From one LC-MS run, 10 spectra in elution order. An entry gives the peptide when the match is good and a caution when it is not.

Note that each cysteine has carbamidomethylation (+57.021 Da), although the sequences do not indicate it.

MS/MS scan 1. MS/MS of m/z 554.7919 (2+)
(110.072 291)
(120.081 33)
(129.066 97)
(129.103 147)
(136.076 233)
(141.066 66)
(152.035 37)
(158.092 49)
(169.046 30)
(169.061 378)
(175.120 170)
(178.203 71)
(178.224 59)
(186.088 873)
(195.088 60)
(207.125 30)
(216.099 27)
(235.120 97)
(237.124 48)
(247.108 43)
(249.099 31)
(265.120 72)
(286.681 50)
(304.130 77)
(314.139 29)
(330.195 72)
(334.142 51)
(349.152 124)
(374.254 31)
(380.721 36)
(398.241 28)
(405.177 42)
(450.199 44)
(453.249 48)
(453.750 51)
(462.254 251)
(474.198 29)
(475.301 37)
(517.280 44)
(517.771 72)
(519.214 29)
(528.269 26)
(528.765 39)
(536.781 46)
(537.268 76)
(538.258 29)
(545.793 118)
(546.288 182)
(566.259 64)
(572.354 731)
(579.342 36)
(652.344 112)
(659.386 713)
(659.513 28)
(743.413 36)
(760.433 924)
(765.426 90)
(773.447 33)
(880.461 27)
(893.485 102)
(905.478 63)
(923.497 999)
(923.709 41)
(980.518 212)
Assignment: GQYTSPTAKR - almost certain
Error: +1.8 ppm | Source protein: Uncharacterized protein (LOC723314, H9H2P7) | Precursor neutral mass: 1107.569 Da
Marked peaks:
175.120 y1
374.254 y3
475.301 y4
572.354 y5
286.681 y5++
659.386 y6
330.195 y6++
760.433 y7
380.721 y7++
923.497 y8
462.254 y8++
186.088 b2
349.152 b3
450.199 b4
743.413 y7-NH3
453.249 y8-H2O++
517.280 y9-H2O++
517.771 y9-NH3++
169.061 b2-NH3
158.092 a2
545.793 precursor-H2O++
237.124 int(YT-CO)
247.108 int(YT-H2O)
265.120 int(YT)
398.241 int(PTAK)
136.076 immonium Y
453.750 y8-H2O++ isotope

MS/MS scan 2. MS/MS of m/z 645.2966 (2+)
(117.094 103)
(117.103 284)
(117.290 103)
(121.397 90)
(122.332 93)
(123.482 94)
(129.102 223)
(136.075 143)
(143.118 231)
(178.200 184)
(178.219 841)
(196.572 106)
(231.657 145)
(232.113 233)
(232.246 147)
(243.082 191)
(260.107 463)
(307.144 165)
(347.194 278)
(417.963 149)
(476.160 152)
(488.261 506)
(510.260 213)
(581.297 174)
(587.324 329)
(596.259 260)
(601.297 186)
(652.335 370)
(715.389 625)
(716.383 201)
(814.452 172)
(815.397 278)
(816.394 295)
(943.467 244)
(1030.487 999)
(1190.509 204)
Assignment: VCSQYAAYGE[+14.0157]K - more likely than not; VCSQYAAYGEK[+14.0157] - less likely
The fragments leave the site open.
Source protein: Vitamin D-binding protein (GC, F6WR51) | Precursor neutral mass: 1288.579 Da
Marked peaks (top candidate):
347.194 y3
510.260 y4
581.297 y5
652.335 y6
815.397 y7
943.467 y8
1030.487 y9
1190.509 y10
260.107 b2
129.102 y1-H2O
232.113 a2
136.075 immonium Y

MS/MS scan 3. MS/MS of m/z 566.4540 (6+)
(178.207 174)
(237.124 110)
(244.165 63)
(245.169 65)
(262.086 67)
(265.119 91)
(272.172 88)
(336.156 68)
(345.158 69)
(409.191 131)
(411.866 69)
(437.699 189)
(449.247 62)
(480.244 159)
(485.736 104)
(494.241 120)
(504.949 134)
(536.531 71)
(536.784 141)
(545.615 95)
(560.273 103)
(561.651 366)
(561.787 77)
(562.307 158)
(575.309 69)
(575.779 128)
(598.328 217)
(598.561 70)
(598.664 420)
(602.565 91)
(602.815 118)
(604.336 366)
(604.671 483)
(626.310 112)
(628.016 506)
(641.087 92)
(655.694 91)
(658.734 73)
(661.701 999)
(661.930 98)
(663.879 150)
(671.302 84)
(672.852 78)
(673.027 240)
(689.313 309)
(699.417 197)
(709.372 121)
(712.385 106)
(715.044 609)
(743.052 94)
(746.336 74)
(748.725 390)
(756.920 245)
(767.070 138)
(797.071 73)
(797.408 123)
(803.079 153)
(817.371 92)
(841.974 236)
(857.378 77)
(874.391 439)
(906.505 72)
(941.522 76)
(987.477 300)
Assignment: no reliable match
Precursor neutral mass: 3392.680 Da

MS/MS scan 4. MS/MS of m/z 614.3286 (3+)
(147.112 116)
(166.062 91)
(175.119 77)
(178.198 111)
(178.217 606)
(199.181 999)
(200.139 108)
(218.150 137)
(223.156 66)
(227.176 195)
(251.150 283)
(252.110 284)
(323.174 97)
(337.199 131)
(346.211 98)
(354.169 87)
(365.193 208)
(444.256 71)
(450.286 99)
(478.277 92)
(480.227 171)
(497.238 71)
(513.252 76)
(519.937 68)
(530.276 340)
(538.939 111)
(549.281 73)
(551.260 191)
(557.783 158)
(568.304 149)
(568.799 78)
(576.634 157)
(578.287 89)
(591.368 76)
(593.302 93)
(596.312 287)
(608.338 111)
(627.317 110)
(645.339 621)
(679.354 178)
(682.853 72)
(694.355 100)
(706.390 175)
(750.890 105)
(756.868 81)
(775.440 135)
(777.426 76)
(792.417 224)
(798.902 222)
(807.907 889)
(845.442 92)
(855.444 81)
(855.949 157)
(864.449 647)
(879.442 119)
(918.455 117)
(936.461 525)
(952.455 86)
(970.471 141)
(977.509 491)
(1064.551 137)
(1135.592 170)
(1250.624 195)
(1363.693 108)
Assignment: ILGGHLDAKGSFPW[+15.9949]QAK - more likely than not; ILGGHLDAKGSFP[+15.9949]WQAK - less likely
The fragments leave the site open.
Precursor neutral mass: 1839.964 Da
Marked peaks (top candidate):
147.112 y1
218.150 y2
346.211 y3
645.339 y5
323.174 y5++
792.417 y6
879.442 y7
936.461 y8
1064.551 y9
1135.592 y10
568.304 y10++
1250.624 y11
1363.693 y12
750.890 y13++
519.937 y14+++
807.907 y15++
538.939 y15+++
864.449 y16++
576.634 y16+++
227.176 b2
478.277 b5
591.368 b6
706.390 b7
777.426 b8
200.139 y2-H2O
530.276 y4-H2O
918.455 y8-H2O
798.902 y15-H2O++
855.444 y16-H2O++
855.949 y16-NH3++
444.256 b9-H2O++
199.181 a2
450.286 a5
223.156 int(HL-CO)
251.150 int(HL)
252.110 int(GGH)
365.193 int(LGGH)

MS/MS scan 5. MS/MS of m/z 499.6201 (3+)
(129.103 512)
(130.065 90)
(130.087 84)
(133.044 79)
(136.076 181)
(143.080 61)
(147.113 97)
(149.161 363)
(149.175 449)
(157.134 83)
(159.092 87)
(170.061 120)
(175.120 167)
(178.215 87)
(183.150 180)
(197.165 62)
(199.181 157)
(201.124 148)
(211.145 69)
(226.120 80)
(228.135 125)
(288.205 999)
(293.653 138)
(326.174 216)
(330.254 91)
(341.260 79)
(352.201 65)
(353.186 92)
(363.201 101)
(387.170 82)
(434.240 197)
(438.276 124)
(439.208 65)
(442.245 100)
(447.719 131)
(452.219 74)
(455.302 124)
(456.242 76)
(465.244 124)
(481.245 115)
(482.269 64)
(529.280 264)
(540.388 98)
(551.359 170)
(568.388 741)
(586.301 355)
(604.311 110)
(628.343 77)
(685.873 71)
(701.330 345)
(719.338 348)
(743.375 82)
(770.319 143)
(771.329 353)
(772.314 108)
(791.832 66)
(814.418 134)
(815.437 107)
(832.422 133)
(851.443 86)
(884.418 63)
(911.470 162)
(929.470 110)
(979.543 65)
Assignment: KVINLPLDS[-18.0106]TATSR - about even; KVINLPLDST[-18.0106]ATSR - about even
The fragments leave the site open.
Precursor neutral mass: 1495.838 Da
Marked peaks (top candidate):
175.120 y1
363.201 y3
434.240 y4
604.311 y6
719.338 y7
832.422 y8
929.470 y9
465.244 y9++
341.260 b3
455.302 b4
568.388 b5
586.301 y6-H2O
293.653 y6-H2O++
701.330 y7-H2O
814.418 y8-H2O
911.470 y9-H2O
456.242 y9-H2O++
211.145 b2-NH3
438.276 b4-NH3
551.359 b5-NH3
540.388 a5
326.174 int(PLD)

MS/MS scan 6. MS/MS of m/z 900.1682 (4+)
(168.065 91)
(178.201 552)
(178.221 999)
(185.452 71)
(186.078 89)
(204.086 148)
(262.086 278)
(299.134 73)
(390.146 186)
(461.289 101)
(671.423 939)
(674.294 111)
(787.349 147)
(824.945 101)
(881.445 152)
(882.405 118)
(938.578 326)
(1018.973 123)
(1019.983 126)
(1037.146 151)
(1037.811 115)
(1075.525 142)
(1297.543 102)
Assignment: TCQVN[+0.9840]GRWSGQTAICDNGAGYCSNPGIPIGTRK selected as M+1 - highly likely
Precursor neutral mass: 3596.644 Da (M+1 peak)
Marked peaks:
461.289 y4
671.423 y6
938.578 y9
881.445 y17++
1018.973 y19++
1075.525 y20++
262.086 b2
390.146 b3
299.134 int(SNP)

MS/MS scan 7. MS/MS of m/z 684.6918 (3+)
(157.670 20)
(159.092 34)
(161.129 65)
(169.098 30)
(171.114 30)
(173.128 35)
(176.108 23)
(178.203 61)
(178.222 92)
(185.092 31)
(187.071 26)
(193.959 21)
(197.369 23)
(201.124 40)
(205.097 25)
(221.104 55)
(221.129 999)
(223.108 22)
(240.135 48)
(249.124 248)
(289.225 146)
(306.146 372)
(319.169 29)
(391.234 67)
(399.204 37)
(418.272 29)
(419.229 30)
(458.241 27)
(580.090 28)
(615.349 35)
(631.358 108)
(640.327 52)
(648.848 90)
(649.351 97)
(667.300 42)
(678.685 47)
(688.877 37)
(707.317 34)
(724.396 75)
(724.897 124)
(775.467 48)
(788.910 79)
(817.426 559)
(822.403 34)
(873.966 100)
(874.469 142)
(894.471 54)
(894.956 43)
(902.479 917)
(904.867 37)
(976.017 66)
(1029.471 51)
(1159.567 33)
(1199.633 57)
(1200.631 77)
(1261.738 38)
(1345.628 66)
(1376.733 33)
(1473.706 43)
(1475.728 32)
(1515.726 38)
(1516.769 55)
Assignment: TFGLGEADCGLRPLFEKK[+14.0157] - about even; TFGLGEADCGLRPLFEK[+14.0157]K - less likely
The fragments leave the site open.
Precursor neutral mass: 2051.054 Da
Marked peaks (top candidate):
161.129 y1
289.225 y2
418.272 y3
775.467 y6
631.358 y10++
1376.733 y11
688.877 y11++
724.396 y12++
788.910 y13++
817.426 y14++
873.966 y15++
902.479 y16++
976.017 y17++
249.124 b2
306.146 b3
419.229 b4
201.124 y3-NH3++
458.241 b5-H2O
221.129 a2
391.234 a4
678.685 precursor-H2O+++
171.114 int(GL)
187.071 int(GE)
205.097 int(FG)
615.349 int(PLFEK)
724.897 y12++ isotope
874.469 y15++ isotope

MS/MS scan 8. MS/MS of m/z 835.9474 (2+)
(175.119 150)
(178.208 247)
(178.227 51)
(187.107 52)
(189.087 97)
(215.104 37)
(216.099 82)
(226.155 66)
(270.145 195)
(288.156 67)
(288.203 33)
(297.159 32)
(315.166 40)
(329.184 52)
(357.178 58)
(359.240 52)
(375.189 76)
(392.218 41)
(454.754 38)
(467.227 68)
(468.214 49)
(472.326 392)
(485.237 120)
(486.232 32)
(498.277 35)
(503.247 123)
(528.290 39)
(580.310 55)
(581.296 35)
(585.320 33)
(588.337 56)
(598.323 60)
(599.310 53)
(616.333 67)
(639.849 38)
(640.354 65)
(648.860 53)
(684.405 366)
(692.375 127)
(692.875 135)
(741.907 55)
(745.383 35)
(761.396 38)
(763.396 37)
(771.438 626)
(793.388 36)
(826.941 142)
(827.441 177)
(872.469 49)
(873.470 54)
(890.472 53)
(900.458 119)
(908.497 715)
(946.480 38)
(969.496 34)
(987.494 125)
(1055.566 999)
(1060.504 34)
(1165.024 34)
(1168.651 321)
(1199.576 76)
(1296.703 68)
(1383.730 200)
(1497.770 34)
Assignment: TSVSQIFHSPDLAIR - almost certain
Error: +0.9 ppm | Precursor neutral mass: 1669.880 Da
Marked peaks:
175.119 y1
288.203 y2
359.240 y3
472.326 y4
684.405 y6
771.438 y7
908.497 y8
454.754 y8++
1055.566 y9
528.290 y9++
1168.651 y10
1296.703 y11
648.860 y11++
1383.730 y12
692.375 y12++
741.907 y13++
189.087 b2
288.156 b3
375.189 b4
503.247 b5
616.333 b6
763.396 b7
900.458 b8
987.494 b9
1199.576 b11
639.849 y11-H2O++
640.354 y11-NH3++
270.145 b3-H2O
357.178 b4-H2O
485.237 b5-H2O
598.323 b6-H2O
599.310 b6-NH3
745.383 b7-H2O
588.337 a6
872.469 a8
826.941 precursor-H2O++
827.441 precursor-NH3++
187.107 int(SV)
216.099 int(SQ)
297.159 int(VSQ-H2O)
315.166 int(VSQ)
329.184 int(SQI)
692.875 y12++ isotope
873.470 a8 isotope

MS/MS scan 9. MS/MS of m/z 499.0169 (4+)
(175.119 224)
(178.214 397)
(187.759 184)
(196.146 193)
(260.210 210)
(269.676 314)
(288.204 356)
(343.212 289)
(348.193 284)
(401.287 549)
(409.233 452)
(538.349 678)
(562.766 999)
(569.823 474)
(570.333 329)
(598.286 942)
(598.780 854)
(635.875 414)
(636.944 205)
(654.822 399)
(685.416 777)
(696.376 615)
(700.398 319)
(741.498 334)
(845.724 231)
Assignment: QLVRTD[-18.0106]CPGDALFHLLR - about even; QLVRT[-18.0106]DCPGDALFHLLR - less likely
The fragments leave the site open.
Precursor neutral mass: 1992.038 Da
Marked peaks (top candidate):
175.119 y1
288.204 y2
401.287 y3
538.349 y4
269.676 y4++
685.416 y5
343.212 y5++
569.823 y10++
348.193 b6++
562.766 b10++
598.286 b11++
654.822 b12++

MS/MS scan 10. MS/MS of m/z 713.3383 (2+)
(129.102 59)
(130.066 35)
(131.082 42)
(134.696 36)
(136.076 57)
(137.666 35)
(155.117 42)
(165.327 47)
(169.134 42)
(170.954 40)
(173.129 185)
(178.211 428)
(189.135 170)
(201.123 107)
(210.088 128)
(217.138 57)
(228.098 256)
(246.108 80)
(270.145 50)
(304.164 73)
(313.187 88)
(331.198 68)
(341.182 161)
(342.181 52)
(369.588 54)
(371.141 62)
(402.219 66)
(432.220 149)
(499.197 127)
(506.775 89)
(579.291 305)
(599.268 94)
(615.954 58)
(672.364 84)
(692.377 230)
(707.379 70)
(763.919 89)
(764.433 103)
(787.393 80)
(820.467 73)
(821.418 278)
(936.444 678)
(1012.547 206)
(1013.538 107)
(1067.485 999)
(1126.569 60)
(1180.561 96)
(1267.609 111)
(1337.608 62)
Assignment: ASSIMDELFQDR[+14.0157] - highly likely
Error: +1.0 ppm | Source protein: Clusterin (CLU, A0A5F7ZJ02) | Precursor neutral mass: 1424.662 Da
Marked peaks:
189.135 y1
304.164 y2
432.220 y3
579.291 y4
692.377 y5
821.418 y6
936.444 y7
1067.485 y8
1180.561 y9
1267.609 y10
246.108 b3
1337.608 y11-NH3
228.098 b3-H2O
341.182 b4-H2O
131.082 a2
173.129 int(SI-CO)
201.123 int(SI)

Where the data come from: The sample originates from Macaca mulatta. Sample details: material: depleted plasma; health: cortical injury of primary motor cortex; time: 14 days after injury (before second infusion). Cleavage enzyme: trypsin. Instrument: Orbitrap Fusion Lumos (fragmentation by HCD).